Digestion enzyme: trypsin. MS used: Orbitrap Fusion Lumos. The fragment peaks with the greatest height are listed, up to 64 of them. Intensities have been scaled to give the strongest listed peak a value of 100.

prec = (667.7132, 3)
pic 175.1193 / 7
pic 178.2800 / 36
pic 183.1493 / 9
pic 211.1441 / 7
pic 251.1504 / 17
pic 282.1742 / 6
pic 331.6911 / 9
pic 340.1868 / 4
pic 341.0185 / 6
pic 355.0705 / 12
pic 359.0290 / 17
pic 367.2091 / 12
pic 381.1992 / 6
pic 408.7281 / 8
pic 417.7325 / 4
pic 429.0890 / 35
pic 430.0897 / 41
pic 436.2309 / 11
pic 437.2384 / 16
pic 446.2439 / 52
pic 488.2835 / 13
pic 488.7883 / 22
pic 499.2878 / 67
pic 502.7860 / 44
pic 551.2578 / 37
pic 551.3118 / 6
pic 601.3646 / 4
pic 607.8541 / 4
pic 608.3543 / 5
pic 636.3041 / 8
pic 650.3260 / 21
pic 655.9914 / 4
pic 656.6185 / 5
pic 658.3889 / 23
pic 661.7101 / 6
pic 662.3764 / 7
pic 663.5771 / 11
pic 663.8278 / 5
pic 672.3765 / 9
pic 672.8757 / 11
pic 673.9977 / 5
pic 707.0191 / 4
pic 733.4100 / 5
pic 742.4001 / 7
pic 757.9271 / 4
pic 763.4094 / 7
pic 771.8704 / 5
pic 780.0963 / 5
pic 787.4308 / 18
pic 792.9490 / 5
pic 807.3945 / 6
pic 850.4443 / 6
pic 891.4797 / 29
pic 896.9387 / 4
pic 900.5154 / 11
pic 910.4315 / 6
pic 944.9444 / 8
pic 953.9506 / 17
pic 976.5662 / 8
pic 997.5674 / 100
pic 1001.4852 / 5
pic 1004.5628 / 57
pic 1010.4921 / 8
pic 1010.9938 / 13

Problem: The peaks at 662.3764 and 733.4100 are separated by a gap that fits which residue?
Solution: The spacing of 71.0336 matches alanine (A), whose residue mass is 71.0371.

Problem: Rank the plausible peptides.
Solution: RSHPLAATGLPLEGIALER (confidence 0.99)

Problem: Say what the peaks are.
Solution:
ion	m/z
y1	175.1193
internal-PL-CO	183.1493
internal-PL	211.1441
b6 2+	331.6911
internal-PLE	340.1868
b7 2+	367.2091
b3	381.1992
b8-H2O 2+	408.7281
b8 2+	417.7325
b9-H2O 2+	437.2384
b9 2+	446.2439
y4	488.2835
y9 2+	499.2878
b10 2+	502.7860
b11 2+	551.3118
y5	601.3646
b12 2+	607.8541
b12 2+ M+1	608.3543
y6	658.3889
parent-H2O 3+	661.7101
b6	662.3764
b13 2+	672.3765
b13 2+ M+1	672.8757
b7	733.4100
y7	787.4308
b16 2+	792.9490
b9	891.4797
y8	900.5154
a10	976.5662
y9	997.5674
b10	1004.5628

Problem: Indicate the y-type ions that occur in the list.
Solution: y1, y4, y5, y6, y7, y8 and y9.

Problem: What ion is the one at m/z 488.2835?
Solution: Assignment for m/z 488.2835: y4, i.e. the last 4 residues (ALER), charge 1+.

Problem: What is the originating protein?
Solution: Nucleotide-binding protein YvcJ (yvcJ, O06973), residues 113 to 131.

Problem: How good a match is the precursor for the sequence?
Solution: Calc. m/z 667.7128, error +0.5 ppm.